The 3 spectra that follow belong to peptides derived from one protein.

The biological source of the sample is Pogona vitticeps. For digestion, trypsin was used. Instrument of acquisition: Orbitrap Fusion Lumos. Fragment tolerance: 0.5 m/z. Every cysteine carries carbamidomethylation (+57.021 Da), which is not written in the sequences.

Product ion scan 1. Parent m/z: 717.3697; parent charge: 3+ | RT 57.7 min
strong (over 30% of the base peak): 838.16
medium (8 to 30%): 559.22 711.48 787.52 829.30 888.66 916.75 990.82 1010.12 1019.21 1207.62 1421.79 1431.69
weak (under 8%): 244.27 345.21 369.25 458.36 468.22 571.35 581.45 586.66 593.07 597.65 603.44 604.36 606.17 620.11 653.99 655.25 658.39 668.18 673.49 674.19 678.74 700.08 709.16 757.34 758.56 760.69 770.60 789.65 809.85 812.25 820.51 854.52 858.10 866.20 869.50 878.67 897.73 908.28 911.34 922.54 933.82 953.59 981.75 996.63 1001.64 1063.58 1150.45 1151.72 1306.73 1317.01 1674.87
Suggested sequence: IGFGTPGVDVGSFEGKLNMPK
ID confidence: 99%
Fragment assignments: 244.27 (y2), 787.52 (y7), 1063.58 (y9), 1207.62 (y11), 1306.73 (y12), 653.99 (y12^2), 1421.79 (y13), 789.65 (y15^2), 1674.87 (y16), 838.16 (y16^2), 559.22 (y16^3), 990.82 (y19^2), 1019.21 (y20^2), 1010.12 (y20-H2O^2), 458.36 (b5-H2O), 673.49 (b14-H2O^2), 829.30 (y16-H2O^2 or y16-NH3^2), 888.66 (y17^2 or b18^2), 916.75 (y8 or y18^2)

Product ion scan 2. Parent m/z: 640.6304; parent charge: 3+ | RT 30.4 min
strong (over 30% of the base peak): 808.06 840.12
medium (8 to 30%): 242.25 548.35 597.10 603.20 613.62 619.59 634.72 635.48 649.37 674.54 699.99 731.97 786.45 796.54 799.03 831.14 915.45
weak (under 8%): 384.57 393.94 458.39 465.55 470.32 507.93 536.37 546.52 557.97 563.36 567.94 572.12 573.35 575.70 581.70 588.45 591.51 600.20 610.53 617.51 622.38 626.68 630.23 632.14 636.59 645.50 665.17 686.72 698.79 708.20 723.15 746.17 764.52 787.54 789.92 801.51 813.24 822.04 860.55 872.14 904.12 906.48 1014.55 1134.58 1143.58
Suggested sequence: LKSEDGM[Oxidation]EVEHTGTQSR
ID confidence: 99%
Fragment assignments: 548.35 (y5), 649.37 (y6), 786.45 (y7), 915.45 (y8), 1014.55 (y9), 507.93 (y9^2), 1143.58 (y10), 674.54 (y12^2), 731.97 (y13^2), 796.54 (y14^2), 840.12 (y15^2), 904.12 (y16^2), 603.20 (y16^3), 242.25 (b2), 573.35 (b5), 906.48 (b8), 1134.58 (b10), 567.94 (b10^2), 831.14 (y15-H2O^2), 634.72 (precursor-H2O^3), 787.54 (y7 iso1)

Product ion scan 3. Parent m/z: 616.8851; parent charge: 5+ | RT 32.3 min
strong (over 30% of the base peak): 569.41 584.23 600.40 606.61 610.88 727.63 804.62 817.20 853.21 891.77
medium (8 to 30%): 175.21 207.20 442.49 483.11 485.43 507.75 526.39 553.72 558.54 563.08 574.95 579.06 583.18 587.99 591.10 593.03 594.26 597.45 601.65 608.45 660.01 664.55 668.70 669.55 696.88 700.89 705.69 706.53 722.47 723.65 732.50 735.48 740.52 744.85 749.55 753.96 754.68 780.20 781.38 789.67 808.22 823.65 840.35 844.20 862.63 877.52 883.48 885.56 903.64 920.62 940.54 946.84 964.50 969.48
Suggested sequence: SSSFSDEHSSHSTPTGTLEHEGDKGKHAK
ID confidence: 99%
Fragment assignments: 840.35 (y8), 969.48 (y9), 485.43 (y9^2), 753.96 (y14^2), 804.62 (y15^2), 853.21 (y16^2), 569.41 (y16^3), 903.64 (y17^2), 891.77 (y25^3), 175.21 (b2), 877.52 (b8), 964.50 (b9), 526.39 (b10^2)

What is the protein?
Neuroblast differentiation-associated protein AHNAK (AHNAK, A0ABM5F573).